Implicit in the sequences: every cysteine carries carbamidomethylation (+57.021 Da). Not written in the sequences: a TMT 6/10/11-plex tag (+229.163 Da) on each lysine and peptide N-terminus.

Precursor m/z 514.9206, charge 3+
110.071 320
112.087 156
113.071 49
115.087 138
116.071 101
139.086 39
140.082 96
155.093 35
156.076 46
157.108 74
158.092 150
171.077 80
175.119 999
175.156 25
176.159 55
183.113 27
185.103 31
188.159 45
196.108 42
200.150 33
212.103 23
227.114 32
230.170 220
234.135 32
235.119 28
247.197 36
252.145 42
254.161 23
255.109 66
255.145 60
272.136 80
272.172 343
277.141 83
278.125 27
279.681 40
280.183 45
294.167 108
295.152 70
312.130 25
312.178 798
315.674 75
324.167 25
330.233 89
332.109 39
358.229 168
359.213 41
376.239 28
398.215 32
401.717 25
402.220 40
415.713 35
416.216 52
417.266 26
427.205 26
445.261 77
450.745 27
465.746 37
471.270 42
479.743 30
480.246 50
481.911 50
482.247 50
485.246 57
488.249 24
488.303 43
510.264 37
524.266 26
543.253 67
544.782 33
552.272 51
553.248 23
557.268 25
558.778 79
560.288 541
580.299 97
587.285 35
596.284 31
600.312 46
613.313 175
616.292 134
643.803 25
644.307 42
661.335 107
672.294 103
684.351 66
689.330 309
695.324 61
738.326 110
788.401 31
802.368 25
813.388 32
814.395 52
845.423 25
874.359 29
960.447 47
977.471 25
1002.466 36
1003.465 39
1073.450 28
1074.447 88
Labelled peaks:
- y1, 175.119
- y2, 312.178
- y3, 427.205
- b1, 358.229
- b2, 445.261
- b3, 560.288
- b4, 689.330
- b5, 788.401
- b6, 845.423
- b7, 960.447
- b8++, 558.778
- b9++, 616.292
- y1-H2O, 157.108
- y1-NH3, 158.092
- y2-H2O, 294.167
- y2-NH3, 295.152
- y6-NH3, 738.326
- a1, 330.233
- a2, 417.266
- a4, 661.335
- internal-DR, 272.136
- internal-SDE, 332.109
- imm. H, 110.071
- imm. R-NH3, 112.087
- intact tag, 230.170
Suggested sequence: QSDEVGDRDHR
How sure: 99%
Modifications: only the fixed ones; Chemical formula: C58[13C]4H100N21[15N]O24; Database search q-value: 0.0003; From protein: Alpha-taxilin (TXLNA, P40222); Species: Homo sapiens; Neutral mass: 1541.740 Da

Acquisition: The origin of the sample is Homo sapiens. Sample details: strain: KKU-213; material: biliary tract cancer cells; extract: whole proteome. Digestion was done with trypsin. Spectrometer: Q Exactive.